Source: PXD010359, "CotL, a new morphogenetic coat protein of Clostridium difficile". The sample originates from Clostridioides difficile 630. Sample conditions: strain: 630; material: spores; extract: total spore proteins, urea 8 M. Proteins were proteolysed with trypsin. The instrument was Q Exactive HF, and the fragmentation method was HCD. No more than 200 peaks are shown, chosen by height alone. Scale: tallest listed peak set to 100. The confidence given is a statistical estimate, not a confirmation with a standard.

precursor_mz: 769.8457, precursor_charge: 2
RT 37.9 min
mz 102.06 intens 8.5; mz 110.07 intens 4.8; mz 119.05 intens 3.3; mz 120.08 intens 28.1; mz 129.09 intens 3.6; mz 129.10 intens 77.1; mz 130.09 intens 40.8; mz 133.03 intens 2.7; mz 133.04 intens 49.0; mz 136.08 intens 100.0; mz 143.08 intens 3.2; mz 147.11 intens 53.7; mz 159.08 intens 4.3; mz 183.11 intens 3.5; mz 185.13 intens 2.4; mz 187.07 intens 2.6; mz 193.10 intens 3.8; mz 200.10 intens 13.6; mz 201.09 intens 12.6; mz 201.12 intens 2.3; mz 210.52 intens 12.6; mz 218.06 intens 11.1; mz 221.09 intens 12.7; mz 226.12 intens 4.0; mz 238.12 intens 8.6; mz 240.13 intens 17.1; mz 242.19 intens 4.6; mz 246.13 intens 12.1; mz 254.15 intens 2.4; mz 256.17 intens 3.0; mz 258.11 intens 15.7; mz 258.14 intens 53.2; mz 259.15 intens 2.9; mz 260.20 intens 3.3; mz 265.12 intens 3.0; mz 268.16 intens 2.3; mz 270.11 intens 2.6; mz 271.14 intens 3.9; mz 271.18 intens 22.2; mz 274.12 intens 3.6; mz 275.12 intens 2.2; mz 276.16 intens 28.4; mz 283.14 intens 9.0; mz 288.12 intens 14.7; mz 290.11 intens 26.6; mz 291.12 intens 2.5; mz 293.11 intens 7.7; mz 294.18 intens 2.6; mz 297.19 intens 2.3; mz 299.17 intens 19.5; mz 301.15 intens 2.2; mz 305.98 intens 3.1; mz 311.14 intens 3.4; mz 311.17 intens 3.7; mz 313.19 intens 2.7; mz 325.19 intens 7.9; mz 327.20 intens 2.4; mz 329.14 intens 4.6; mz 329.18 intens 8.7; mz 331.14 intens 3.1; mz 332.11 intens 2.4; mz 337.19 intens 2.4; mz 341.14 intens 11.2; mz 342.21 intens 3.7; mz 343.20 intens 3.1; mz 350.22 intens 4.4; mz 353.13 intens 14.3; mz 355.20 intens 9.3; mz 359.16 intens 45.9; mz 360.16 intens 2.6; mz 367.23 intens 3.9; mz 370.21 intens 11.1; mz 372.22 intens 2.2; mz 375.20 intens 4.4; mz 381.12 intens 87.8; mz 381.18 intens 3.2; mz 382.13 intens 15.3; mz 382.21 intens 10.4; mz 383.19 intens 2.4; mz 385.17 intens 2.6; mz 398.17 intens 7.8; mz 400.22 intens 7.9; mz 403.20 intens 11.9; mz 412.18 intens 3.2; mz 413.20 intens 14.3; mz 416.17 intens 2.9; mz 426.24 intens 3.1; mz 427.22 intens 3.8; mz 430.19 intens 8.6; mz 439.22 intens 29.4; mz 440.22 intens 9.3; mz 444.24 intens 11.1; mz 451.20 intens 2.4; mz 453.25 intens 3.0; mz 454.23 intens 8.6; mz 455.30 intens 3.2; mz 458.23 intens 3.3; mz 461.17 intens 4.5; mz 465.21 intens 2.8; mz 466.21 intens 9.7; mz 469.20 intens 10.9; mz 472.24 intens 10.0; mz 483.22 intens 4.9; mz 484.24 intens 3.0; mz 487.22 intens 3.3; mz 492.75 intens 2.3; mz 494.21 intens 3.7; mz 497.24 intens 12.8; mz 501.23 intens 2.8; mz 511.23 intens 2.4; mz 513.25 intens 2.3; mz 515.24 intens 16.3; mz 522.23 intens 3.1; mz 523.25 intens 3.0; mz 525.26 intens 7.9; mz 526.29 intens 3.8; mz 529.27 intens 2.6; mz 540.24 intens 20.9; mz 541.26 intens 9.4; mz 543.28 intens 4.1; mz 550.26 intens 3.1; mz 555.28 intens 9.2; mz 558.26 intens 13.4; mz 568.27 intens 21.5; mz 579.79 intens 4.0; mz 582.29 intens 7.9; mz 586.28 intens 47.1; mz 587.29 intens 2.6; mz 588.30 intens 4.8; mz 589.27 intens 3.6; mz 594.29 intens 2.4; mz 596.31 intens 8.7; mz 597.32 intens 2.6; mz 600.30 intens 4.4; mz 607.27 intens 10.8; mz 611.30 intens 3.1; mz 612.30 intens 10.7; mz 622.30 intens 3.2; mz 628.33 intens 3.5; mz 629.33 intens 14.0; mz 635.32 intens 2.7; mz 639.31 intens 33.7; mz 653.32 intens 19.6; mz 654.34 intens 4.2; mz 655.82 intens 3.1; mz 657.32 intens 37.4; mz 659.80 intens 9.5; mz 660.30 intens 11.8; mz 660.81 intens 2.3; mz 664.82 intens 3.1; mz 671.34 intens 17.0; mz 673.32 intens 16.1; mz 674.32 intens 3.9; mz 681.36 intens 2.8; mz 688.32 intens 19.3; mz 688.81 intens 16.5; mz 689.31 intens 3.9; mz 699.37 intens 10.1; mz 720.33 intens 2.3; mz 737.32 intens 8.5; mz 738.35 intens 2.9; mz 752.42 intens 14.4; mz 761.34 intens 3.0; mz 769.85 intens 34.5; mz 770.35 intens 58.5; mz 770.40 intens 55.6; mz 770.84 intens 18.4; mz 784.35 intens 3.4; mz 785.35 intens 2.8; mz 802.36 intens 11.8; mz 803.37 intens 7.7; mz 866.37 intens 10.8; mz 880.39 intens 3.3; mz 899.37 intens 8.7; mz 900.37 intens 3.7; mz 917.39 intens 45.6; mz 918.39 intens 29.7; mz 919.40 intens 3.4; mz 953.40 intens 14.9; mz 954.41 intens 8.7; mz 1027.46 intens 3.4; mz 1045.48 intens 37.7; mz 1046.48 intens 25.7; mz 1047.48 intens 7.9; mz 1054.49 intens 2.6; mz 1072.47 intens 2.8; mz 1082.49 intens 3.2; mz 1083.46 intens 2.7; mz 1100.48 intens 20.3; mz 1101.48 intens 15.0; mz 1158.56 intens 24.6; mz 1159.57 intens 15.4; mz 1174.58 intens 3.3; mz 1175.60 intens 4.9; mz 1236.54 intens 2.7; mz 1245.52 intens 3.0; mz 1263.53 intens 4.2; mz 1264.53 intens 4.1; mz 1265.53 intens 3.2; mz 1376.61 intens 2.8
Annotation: 136.08 imm. Y, 381.12 b3, 129.10 y1-H2O, 770.35 precursor 2+ iso1, 147.11 y1, 258.14 y2-H2O, 133.04 imm. C(cam), 586.28 y4, 917.39 y7, 130.09 y1-NH3, 1045.48 y8, 769.85 precursor 2+, 918.39 y7 iso1, 439.22 y3, 276.16 y2, 120.08 imm. F, 1046.48 y8 iso1, 1158.56 y9, 568.27 y4-H2O, 1100.48 b9, 688.32 y11 2+, 688.81 y11 2+ iso1, 673.32 y5, 1159.57 y9 iso1, 382.13 b3 iso1, 1101.48 b9 iso1, 953.40 b8, 353.13 a3, 221.09 b2, 246.13 internal C(+57.02)L-CO, 660.30 y10 2+ iso1, 802.36 y6, 218.06 internal GC(+57.02), 866.37 b7, 466.21 a4, 659.80 y10 2+, 283.14 internal FY-CO, 899.37 y7-H2O, 954.41 b8 iso1, 102.06 imm. E, 737.32 b6, 1047.48 y8 iso2, 398.17 internal SFY, 293.11 internal YE, 242.19 internal LK, 1263.53 b10, 1264.53 b10 iso1, 579.79 y9 2+, 674.32 y5 iso1, 689.31 y11 2+ iso2, 193.10 a2, 900.37 y7-H2O iso1, 494.21 b4, 274.12 internal C(+57.02)L, 784.35 y6-H2O, 311.14 internal FY, 1027.46 y8-H2O, 622.30 b5, 1265.53 b10 iso2, 331.14 internal GC(+57.02)L, 523.25 y8 2+, 265.12 internal YE-CO, 1245.52 b10-H2O, 761.34 precursor-NH3 2+, 259.15 y2-H2O iso1, 785.35 y6-H2O iso1, 1072.47 a9, 587.29 y4 iso1, 332.11 internal DES
ID: YGC(+57.02)LKDESFYEK
Est. probability: 0.99
Modifications: carbamidomethylation on C3
Molecular formula: C69H99N15O23S
Calculated mass: 1537.6759 Da
Mass error: +0.6 ppm
Share of listed intensity explained: 56%
Cleavages seen: 11 of 11
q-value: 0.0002
Protein's organism: Clostridioides difficile
Precursor neutral mass: 1537.677 Da
Stretches of unproven order: none